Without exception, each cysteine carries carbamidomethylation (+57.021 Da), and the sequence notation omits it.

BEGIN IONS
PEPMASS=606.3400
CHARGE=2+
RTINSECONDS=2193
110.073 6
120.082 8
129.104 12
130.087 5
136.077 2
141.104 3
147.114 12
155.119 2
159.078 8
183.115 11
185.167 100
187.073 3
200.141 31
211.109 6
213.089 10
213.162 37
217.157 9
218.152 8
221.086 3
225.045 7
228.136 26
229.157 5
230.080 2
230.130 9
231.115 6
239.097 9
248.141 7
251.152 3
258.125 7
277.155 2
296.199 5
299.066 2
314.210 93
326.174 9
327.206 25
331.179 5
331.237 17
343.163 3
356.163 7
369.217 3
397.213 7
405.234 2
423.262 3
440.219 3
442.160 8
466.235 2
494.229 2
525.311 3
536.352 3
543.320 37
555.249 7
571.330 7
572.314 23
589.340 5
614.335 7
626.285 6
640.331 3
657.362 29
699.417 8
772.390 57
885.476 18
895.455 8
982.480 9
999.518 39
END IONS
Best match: VLNIDNPDLAK
Confidence: confident
Molecular formula: C53H90N14O18; Bonds covered: 8 of 10; Measured neutral mass: 1210.665 Da
Fragment matches:
  129.10 y1-H2O
  130.09 y1-NH3
  147.11 y1
  185.17 a2
  200.14 y2-H2O
  213.09 internal PD
  213.16 b2
  218.15 y2
  228.14 internal LN
  230.08 internal DN
  314.21 y3-NH3
  326.17 internal PDL
  327.21 b3
  331.24 y3
  343.16 internal NID
  397.21 internal PDLA
  423.26 b4-NH3
  440.22 internal IDNP
  442.16 internal DNPD
  525.31 y5-H2O
  543.32 y5
  640.33 y6-NH3
  657.36 y6
  772.39 y7
  885.48 y8
  999.52 y9

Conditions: The sample was obtained from Homo sapiens. Fragmentation was carried out by HCD.